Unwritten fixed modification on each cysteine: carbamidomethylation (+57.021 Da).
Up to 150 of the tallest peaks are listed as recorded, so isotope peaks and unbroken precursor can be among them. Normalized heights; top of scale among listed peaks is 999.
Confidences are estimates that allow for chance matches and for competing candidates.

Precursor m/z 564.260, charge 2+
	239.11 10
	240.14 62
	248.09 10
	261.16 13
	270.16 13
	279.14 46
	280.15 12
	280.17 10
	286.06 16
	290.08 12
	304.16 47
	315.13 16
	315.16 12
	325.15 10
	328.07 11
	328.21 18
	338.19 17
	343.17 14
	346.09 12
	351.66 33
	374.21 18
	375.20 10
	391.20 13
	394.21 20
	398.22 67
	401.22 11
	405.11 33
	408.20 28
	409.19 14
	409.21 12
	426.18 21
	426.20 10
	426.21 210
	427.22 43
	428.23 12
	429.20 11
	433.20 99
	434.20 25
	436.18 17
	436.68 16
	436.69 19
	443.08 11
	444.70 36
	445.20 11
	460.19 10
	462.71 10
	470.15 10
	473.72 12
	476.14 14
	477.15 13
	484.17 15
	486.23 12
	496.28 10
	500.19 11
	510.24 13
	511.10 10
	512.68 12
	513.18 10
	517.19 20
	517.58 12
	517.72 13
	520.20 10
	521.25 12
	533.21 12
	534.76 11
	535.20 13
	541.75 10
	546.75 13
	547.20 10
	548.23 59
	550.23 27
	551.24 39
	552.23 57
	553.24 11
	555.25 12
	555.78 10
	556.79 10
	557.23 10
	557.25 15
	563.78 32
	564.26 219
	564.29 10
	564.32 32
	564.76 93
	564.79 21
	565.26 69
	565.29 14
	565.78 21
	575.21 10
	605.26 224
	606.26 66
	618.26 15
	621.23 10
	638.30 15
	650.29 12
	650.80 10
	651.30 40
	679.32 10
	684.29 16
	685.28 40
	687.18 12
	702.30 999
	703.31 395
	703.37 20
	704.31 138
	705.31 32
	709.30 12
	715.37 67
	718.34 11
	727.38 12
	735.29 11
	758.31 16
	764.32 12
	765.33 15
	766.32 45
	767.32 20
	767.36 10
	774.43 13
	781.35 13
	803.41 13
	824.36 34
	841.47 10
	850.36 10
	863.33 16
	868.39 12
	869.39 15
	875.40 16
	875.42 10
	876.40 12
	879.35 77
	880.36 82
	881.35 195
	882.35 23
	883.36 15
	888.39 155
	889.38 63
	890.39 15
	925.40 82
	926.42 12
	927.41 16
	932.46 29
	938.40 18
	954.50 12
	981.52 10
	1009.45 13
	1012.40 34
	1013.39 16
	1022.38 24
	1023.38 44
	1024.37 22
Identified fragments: 240.14 (b2+), 304.16 (y2+), 351.66 (y6++), 398.22 (a3+), 408.20 (b3-H2O+), 409.19 (b3-NH3+), 409.21 (b3-H2O+ M+1), 426.21 (b3+), 427.22 (b3+ M+1), 428.23 (b3+ M+2), 433.20 (y3+), 434.20 (y3+ M+1), 436.18 (y7-NH3++), 444.70 (y7++), 445.20 (y7++ M+1), 548.23 (y4+), 555.25 (p-H2O++), 564.26 (p++), 564.76 (p++ M+1), 565.26 (p++ M+2), 605.26 (y5+), 606.26 (y5+ M+1), 684.29 (y6-H2O+), 685.28 (y6-NH3+), 702.30 (y6+), 703.31 (y6+ M+1), 704.31 (y6+ M+2), 705.31 (y6+ M+3), 824.36 (b7+), 888.39 (y7+), 889.38 (y7+ M+1), 890.39 (y7+ M+2)
Hits:
1) [-17.0265]-QKWPGDEER (prob. 99%)
Modified residues: cyclisation to pyroglutamate on the N-terminus | Cleavages seen: 6 of 8 | Order taken from the database: Q1-K2, E8-R9

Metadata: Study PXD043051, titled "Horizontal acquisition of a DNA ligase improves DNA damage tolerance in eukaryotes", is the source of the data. Sample source (organism): Adineta vaga. Soluble protein extraction by Dounce lysis, dialysis, FASP tryptic digestion, nanoUHPLC (C18 25 cm) on timsTOF Pro (Bruker) nanoLC-MS/MS. Recorded for this sample: material: whole animal soluble protein extract. Proteins were digested with trypsin. The data come from timsTOF Pro.